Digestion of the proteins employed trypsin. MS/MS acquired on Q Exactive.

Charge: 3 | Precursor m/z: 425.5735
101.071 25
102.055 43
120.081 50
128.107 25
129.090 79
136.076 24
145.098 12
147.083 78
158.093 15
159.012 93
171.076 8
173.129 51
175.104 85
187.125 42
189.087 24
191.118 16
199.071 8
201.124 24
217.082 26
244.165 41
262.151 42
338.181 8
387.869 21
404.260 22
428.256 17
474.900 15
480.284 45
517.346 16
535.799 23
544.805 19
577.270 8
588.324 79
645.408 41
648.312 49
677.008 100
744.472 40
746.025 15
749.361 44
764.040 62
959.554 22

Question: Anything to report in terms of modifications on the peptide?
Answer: No, there is none to report.

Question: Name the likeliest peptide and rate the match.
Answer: VSESQVQLTKR (0.99)

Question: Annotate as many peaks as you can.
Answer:
404.26	y3
517.35	y4
645.41	y5
744.47	y6
959.55	y8
480.28	y8(2+)
544.81	y9(2+)
588.32	y10(2+)
158.09	y1-NH3
428.26	y7-NH3(2+)
535.80	y9-H2O(2+)
101.07	immonium Q
102.06	immonium E